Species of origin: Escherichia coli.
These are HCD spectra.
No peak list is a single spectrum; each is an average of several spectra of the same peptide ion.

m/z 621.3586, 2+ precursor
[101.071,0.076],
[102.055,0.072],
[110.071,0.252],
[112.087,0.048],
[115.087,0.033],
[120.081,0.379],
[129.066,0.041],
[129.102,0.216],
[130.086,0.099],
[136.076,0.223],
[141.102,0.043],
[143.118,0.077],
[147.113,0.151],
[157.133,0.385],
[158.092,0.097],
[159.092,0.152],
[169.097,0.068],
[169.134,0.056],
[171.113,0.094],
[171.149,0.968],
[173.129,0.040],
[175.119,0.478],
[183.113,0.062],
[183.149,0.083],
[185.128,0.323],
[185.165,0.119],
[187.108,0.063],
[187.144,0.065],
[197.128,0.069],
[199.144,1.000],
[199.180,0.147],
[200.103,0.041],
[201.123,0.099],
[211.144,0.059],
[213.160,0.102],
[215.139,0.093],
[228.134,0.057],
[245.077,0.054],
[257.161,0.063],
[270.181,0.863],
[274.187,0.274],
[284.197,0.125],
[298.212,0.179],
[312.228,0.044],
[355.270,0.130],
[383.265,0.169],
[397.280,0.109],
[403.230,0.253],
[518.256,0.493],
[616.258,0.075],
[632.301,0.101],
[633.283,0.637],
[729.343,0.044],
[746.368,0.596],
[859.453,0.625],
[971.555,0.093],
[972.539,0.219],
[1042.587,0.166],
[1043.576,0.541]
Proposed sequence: VVAILLN(+0.98)DEVR
Probability correct: 99%
Modifications: deamidation on N7
Molecular formula: C55H96N14O18
Calculated monoisotopic mass: 1240.7027 Da
Taxon: Escherichia coli
Residues whose order the peaks leave open: none
Peak assignments:
[101.071,0.076] <?>,
[102.055,0.072] <imm E>,
[110.071,0.252] <?>,
[112.087,0.048] <imm R-NH3>,
[115.087,0.033] <?>,
[120.081,0.379] <?>,
[129.066,0.041] <?>,
[129.102,0.216] <?>,
[130.086,0.099] <?>,
[136.076,0.223] <?>,
[141.102,0.043] <?>,
[143.118,0.077] <VA-CO internal>,
[147.113,0.151] <?>,
[157.133,0.385] <AI-CO internal>,
[158.092,0.097] <y1-NH3>,
[159.092,0.152] <?>,
[169.097,0.068] <?>,
[169.134,0.056] <?>,
[171.113,0.094] <VA internal>,
[171.149,0.968] <a2>,
[173.129,0.040] <?>,
[175.119,0.478] <y1>,
[183.113,0.062] <?>,
[183.149,0.083] <?>,
[185.128,0.323] <AI internal>,
[185.165,0.119] <?>,
[187.108,0.063] <?>,
[187.144,0.065] <?>,
[197.128,0.069] <?>,
[199.144,1.000] <b2>,
[199.180,0.147] <?>,
[200.103,0.041] <?>,
[201.123,0.099] <?>,
[211.144,0.059] <?>,
[213.160,0.102] <?>,
[215.139,0.093] <?>,
[228.134,0.057] <?>,
[245.077,0.054] <DE internal>,
[257.161,0.063] <y2-NH3>,
[270.181,0.863] <b3>,
[274.187,0.274] <y2>,
[284.197,0.125] <VAI internal>,
[298.212,0.179] <AIL internal>,
[312.228,0.044] <?>,
[355.270,0.130] <a4>,
[383.265,0.169] <b4>,
[397.280,0.109] <VAIL internal>,
[403.230,0.253] <y3>,
[518.256,0.493] <y4>,
[616.258,0.075] <y5-NH3>,
[632.301,0.101] <?>,
[633.283,0.637] <y5>,
[729.343,0.044] <y6-NH3>,
[746.368,0.596] <y6>,
[859.453,0.625] <y7>,
[971.555,0.093] <?>,
[972.539,0.219] <y8>,
[1042.587,0.166] <?>,
[1043.576,0.541] <y9>